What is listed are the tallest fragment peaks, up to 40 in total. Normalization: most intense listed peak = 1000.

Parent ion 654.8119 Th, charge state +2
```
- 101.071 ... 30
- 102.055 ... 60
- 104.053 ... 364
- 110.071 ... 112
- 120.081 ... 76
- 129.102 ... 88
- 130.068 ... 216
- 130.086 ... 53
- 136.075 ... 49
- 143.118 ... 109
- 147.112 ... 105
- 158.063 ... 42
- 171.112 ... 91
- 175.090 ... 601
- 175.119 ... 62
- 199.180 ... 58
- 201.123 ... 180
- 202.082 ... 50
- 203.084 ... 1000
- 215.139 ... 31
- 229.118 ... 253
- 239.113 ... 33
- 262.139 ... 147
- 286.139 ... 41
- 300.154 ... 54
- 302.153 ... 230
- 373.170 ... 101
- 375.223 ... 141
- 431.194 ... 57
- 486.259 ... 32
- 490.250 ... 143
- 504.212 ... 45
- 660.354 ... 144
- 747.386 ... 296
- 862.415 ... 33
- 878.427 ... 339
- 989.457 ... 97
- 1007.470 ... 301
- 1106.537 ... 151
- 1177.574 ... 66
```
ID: MAVEMSGLDLDK
ID confidence: 0.99
Formula: C54H93N13O20S2
Calculated mass: 1307.6101 Da
Precursor error: -0.7 ppm
Explained intensity: 86%
Backbone bonds with an ion: 10 of 11
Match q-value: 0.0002
Source protein: 3-oxoacyl-[acyl-carrier-protein] synthase 2 (Cthe_0932, A3DDY7)
Precursor neutral mass: 1307.609 Da
Identified fragments: 102.055 -> immonium E, 104.053 -> immonium M, 129.102 -> y1-H2O, 130.086 -> y1-NH3, 143.118 -> int(AV-CO), 147.112 -> y1, 171.112 -> int(AV), 175.090 -> a2, 201.123 -> int(VE-CO), 203.084 -> b2, 229.118 -> int(VE), 262.139 -> y2, 286.139 -> int(GLD), 300.154 -> int(AVE), 302.153 -> b3, 373.170 -> int(SGLD), 375.223 -> y3, 431.194 -> b4, 490.250 -> y4, 660.354 -> y6, 747.386 -> y7, 878.427 -> y8, 989.457 -> y9-H2O, 1007.470 -> y9, 1106.537 -> y10, 1177.574 -> y11

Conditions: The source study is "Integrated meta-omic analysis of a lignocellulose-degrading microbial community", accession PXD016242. The sample: organism: SEM1b microbial consortium (Ruminiclostridium thermocellum, Coprothermobacter proteolyticus, Methanothermobacter thermautotrophicus and others); material: cells from culture; medium: spruce cellulose medium; time: 18 h. Peptides were produced with trypsin as the protease. Fragmentation: HCD; instrument: Q Exactive.